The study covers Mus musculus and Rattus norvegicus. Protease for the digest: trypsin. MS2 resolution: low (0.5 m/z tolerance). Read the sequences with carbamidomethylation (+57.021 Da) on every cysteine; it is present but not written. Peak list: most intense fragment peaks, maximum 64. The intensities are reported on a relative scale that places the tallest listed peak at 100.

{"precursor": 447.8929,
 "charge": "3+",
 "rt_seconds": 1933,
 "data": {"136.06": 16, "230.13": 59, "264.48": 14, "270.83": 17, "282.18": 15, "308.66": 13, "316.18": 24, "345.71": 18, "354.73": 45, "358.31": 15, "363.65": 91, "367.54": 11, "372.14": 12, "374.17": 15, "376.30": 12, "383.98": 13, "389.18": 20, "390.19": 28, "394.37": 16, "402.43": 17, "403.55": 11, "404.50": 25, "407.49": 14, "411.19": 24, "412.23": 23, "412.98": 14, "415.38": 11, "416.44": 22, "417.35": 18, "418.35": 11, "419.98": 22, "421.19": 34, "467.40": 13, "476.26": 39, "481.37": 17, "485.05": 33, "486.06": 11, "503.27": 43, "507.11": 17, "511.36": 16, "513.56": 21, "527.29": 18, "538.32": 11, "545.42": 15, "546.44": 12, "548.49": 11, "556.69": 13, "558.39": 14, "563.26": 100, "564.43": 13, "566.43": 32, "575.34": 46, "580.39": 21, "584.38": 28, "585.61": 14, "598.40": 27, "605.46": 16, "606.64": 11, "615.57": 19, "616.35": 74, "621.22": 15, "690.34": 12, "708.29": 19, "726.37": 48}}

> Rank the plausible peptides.
* SSQSLLYSSNQK [0.99]

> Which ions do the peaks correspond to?
136.06 imm. Y
308.66 b6²⁺
363.65 y6²⁺
372.14 b4-H2O or y3-NH3
389.18 y3
390.19 b4
476.26 y4
503.27 b5
563.26 y5
564.43 y5 iso1
584.38 y10²⁺
616.35 b6
726.37 y6

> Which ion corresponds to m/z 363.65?
The identity of the m/z 363.65 peak is y6²⁺: the last 6 residues (YSSNQK), charge 2+.

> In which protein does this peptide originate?
CP1-5 light chain variable region (CP1-5VL, B5UB61, Mus musculus), residues 25 to 36; number of other genes with the same peptide: 3.

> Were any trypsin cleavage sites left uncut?
No site was missed.

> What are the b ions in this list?
b4, b5 and b6.